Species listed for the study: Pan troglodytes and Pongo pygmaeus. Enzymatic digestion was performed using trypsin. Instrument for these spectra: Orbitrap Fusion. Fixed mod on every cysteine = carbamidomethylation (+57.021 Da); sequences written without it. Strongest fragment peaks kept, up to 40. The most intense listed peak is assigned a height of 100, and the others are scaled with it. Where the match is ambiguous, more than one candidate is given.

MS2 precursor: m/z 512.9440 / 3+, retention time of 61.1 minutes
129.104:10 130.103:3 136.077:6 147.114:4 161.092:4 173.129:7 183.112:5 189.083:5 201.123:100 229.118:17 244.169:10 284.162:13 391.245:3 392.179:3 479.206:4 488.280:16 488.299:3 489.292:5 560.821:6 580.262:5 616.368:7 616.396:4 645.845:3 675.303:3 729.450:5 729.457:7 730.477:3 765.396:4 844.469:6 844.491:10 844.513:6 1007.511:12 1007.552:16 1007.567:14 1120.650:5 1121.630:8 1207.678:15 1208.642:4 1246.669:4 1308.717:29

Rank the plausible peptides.
DLTSIYDIKPFPK
ID confidence: 99%
Also possible: none close

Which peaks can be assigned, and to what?
y1 at 147.114; y2 at 244.169; y4 at 488.280; y6 at 729.457; y7 at 844.491; y8 at 1007.552; y9 at 1120.650; y9^2+ at 560.821; y10 at 1207.678; y11 at 1308.717; b2 at 229.118; a2 at 201.123; IYD internal at 392.179; imm(Y) at 136.077

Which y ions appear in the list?
y1, y2, y4, y6, y7, y8, y9, y10 and y11.